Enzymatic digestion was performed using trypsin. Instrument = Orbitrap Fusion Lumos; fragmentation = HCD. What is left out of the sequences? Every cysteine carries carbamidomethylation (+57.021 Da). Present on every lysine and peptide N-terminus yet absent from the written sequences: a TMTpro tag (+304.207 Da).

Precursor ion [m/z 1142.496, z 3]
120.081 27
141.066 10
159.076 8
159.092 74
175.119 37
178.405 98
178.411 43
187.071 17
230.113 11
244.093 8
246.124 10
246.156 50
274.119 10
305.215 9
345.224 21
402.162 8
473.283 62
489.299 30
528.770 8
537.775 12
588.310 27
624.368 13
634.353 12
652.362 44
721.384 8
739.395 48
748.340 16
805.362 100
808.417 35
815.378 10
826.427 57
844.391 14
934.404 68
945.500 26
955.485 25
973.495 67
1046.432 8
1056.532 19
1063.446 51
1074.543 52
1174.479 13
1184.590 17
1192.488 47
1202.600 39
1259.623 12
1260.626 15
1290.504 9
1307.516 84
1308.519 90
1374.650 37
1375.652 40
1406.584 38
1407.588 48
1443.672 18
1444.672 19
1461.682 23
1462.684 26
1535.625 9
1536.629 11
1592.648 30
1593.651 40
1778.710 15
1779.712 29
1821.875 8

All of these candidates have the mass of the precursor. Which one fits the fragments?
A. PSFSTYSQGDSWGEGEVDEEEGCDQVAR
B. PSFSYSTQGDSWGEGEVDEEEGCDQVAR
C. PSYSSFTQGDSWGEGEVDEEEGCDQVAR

Candidate C: PSYSSFTQGDSWGEGEVDEEEGCDQVAR. Matches among the b and y ions: 21 for A, 22 for B and 25 for C.

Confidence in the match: 0.90
Runners-up: SPYSSFTQGDSWGEGEVDEEEGCDQVAR (0.05)
Peak identities for the leading candidate:
- 120.081: imm(F)
- 159.076: GE-CO internal
- 159.092: imm(W)
- 175.119: y1
- 187.071: GE internal
- 230.113: TQ internal
- 244.093: DQ internal
- 246.124: SW-CO internal
- 246.156: y2
- 274.119: SW internal
- 305.215: whole tag
- 345.224: y3
- 402.162: TQGD internal
- 473.283: y4
- 489.299: b2
- 588.310: y5
- 624.368: a3
- 634.353: b3-H2O
- 652.362: b3
- 721.384: b4-H2O
- 739.395: b4
- 748.340: y6
- 805.362: y7
- 808.417: b5-H2O
- 826.427: b5
- 934.404: y8
- 945.500: a6
- 955.485: b6-H2O
- 973.495: b6
- 1056.532: b7-H2O
- 1063.446: y9
- 1074.543: b7
- 1174.479: y10-H2O
- 1184.590: b8-H2O
- 1192.488: y10
- 1202.600: b8
- 1259.623: b9
- 1260.626: b9 isotope
- 1307.516: y11
- 1308.519: y11 isotope
- 1374.650: b10
- 1375.652: b10 isotope
- 1406.584: y12
- 1407.588: y12 isotope
- 1443.672: b11-H2O
- 1444.672: b11-H2O isotope
- 1461.682: b11
- 1462.684: b11 isotope
- 1535.625: y13
- 1536.629: y13 isotope
- 1592.648: y14
- 1593.651: y14 isotope
- 1778.710: y16
- 1779.712: y16 isotope